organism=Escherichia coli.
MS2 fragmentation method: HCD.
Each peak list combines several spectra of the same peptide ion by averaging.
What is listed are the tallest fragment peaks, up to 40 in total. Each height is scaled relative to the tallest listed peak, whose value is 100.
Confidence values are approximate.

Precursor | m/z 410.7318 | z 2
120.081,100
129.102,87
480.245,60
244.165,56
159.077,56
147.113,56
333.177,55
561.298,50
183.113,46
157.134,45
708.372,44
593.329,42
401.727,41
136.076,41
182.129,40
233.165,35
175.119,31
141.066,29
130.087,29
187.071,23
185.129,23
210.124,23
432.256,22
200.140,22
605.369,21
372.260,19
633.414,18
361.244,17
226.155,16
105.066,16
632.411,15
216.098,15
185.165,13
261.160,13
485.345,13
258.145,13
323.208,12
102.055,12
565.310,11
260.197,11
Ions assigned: y1 +K (147.113), y3 +GE (333.177), y4 +F (480.245), y5 +L (593.329), y1-H2O (129.102), y1-NH3 (130.087), y2-H2O (258.145), b2-H2O (210.124), b3-H2O (323.208), a2 (200.140), precursor-H2O 2+ (401.727), immonium E (102.055), immonium F (120.081)
Match: QVLFGEK, very strong, 99%
Chemical formula: C38H61N9O11
Calculated monoisotopic mass: 819.4491 Da
Residues the ladder does not order: Q1-V2, G5-E6